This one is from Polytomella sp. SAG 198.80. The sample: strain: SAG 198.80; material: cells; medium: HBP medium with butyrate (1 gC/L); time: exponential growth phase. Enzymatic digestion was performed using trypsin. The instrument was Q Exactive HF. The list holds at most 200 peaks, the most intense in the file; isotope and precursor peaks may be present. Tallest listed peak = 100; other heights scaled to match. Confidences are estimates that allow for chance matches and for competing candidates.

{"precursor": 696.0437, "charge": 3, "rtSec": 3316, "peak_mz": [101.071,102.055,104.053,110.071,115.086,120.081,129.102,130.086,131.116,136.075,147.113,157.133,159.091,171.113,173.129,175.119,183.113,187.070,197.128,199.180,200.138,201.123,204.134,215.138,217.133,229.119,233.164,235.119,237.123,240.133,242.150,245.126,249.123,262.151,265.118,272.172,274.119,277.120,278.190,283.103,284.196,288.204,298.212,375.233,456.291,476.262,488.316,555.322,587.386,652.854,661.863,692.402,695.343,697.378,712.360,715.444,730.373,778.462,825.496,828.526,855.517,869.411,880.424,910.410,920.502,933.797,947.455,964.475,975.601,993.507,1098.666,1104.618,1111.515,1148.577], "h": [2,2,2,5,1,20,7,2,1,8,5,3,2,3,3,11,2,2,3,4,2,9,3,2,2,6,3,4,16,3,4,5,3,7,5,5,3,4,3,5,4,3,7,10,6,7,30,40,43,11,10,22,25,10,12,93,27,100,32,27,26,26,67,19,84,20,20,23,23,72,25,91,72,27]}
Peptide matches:
  VEDANPKDIEFLQVLLSR [99%]
Elemental formula: C93H152N24O30 | Intensity explained: 47% | Protein match: Uncharacterized protein (PPAR00522_LOCUS12824, A0A7S0V0L4) | Location: 59-76 | Observed mass: 2085.109 Da
Labelled peaks:
y6	715.444
y9	1104.618
y16-H2O 2+	920.502
b10	1111.515
y5	587.386
y4	488.316
int PKDIEF	730.373
y7	828.526
b8	869.411
b9-H2O	964.475
y8	975.601
Imm-F	120.081
y1	175.119
y3	375.233
a2	201.123
y2	262.151
b2	229.119
y2-NH3	245.126
Imm-Q	101.071
Imm-E	102.055